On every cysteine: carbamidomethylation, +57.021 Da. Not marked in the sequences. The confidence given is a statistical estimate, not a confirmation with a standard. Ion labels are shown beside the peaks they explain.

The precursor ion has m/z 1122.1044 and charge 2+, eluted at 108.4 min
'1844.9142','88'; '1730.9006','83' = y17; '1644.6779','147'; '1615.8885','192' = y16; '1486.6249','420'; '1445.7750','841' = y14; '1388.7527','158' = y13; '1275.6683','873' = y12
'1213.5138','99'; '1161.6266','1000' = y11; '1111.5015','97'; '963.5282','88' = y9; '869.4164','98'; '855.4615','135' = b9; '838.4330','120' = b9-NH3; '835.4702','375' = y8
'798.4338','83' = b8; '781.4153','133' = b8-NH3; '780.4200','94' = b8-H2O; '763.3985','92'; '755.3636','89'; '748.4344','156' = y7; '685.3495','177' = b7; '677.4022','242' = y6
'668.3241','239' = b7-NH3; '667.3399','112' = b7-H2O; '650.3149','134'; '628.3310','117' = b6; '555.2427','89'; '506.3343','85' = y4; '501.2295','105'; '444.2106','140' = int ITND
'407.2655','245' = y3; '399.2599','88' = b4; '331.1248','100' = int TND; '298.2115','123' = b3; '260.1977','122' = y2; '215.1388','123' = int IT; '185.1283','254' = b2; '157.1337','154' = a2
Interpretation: AIITNDGIGINPTQSAGNVFLK, probability 99%
PTMs: none
Elemental formula: C99H163N27O32
Precursor error: -0.7 ppm
Share of listed intensity explained: 82%
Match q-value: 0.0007
Protein: Ubiquitin-fold modifier 1 (NEMVEDRAFT_v1g87714, A7RN57)
Specificity: one end was not made by the enzyme

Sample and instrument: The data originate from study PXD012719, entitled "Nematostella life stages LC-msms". Species of origin: Nematostella vectensis. Cleaved with trypsin. The peptide ions were fragmented by HCD; the mass spectrometer was Q Exactive.